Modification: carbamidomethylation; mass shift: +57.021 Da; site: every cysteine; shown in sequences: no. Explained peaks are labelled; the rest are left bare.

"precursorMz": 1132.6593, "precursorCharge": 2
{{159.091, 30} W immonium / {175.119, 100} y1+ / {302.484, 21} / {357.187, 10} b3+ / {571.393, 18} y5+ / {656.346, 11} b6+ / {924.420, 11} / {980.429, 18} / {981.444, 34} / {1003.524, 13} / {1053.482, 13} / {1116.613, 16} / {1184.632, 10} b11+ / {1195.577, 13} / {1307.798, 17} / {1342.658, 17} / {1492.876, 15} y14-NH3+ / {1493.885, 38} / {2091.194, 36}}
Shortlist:
1) LGWVEAVSVSRPLVAEIVALR	0.90
Modified residues: none
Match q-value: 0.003
Order not fixed by the main ion series: L1-W3, V4-A6, V7-R11, P12-E16, I17-L20

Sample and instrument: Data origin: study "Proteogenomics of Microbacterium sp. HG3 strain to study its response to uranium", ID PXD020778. Sample: Microbacterium sp. The peptides come from proteins digested with trypsin. The instrument was Q Exactive HF.